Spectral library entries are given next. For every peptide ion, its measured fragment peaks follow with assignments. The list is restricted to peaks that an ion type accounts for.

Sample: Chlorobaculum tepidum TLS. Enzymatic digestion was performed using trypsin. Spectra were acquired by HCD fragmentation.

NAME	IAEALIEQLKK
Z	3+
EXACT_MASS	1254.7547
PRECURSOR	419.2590
M/Z	INTENSITY	label
185.128	479	b_2
272.124	999	int AEA
275.208	380	y_2
298.212	94	int ALI
314.171	181	b_3
353.182	148	int IEQ-H2O
357.213	118	a_4
371.193	389	int IEQ
385.209	256	b_4
388.292	217	y_3
484.278	152	int LIEQ
499.326	183	y_4-NH3
516.351	226	y_4
527.323	102	y_9-H2O++
627.383	210	y_5-H2O
645.394	738	y_5
758.479	925	y_6
871.563	330	y_7
942.600	435	y_8
Posterior probability: 99%

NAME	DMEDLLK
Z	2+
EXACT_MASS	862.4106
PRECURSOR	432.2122
M/Z	INTENSITY	label
219.080	999	a_2
229.064	62	b_2-H2O
242.186	53	y_2-H2O
247.074	135	b_2
260.197	474	y_2
340.149	101	int EDL-H2O
358.161	415	int EDL
373.281	285	y_3
488.307	272	y_4
599.340	166	y_5-H2O
617.350	686	y_5
Posterior probability: 95%

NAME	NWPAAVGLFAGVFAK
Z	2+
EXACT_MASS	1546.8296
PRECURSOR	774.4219
M/Z	INTENSITY	label
201.123	152	y_2-NH3
218.151	120	y_2
228.134	162	int AVG
240.134	552	int PAA
261.159	81	int LF
273.135	999	a_2
284.104	103	b_2-NH3
301.129	134	b_2
339.203	148	int PAAV
365.219	260	y_3
375.201	87	int FAGV
396.225	162	int PAAVG
521.308	169	y_5
592.346	180	y_6
739.414	278	y_7
852.498	92	y_8
909.519	597	y_9
1008.586	266	y_10
1079.626	270	y_11
1150.661	138	y_12
1247.714	712	y_13
Posterior probability: 99%